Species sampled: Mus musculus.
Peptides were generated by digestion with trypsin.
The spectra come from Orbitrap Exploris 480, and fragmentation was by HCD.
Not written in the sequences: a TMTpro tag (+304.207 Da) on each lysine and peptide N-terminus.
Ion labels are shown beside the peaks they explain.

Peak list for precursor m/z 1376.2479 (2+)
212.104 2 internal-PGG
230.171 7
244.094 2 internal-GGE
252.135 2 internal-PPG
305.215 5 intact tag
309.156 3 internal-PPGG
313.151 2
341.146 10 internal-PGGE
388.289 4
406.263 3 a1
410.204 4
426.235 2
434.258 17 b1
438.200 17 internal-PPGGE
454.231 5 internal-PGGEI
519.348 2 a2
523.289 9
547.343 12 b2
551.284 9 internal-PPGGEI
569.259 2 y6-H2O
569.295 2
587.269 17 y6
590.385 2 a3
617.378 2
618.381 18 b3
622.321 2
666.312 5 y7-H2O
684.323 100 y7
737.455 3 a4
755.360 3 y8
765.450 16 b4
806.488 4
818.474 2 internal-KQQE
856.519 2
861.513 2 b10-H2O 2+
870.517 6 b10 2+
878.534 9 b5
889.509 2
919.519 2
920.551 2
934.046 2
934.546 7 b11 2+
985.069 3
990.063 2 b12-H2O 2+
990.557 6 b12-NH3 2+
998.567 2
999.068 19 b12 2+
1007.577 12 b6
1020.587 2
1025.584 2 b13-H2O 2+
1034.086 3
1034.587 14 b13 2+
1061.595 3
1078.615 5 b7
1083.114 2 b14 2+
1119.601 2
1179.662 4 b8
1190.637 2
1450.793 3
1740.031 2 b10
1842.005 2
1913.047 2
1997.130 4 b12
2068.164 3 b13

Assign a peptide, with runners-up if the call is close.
{"ELAFLEATKQQEAPPGGEID": 0.99}

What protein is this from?
Ethanolamine-phosphate cytidylyltransferase (Pcyt2, Q922E4), residues 385 to 404 (shared; other genes: 1).

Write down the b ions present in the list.
b1, b2, b3, b4, b5, b6, b7, b8, b10, b11, b12, b13 and b14.

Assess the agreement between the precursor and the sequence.
Theoretical m/z = 1376.2385, thus error = +6.9 ppm.

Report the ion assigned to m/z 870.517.
The identity of the m/z 870.517 peak is b10 2+: the first 10 residues (ELAFLEATKQ), charge 2+.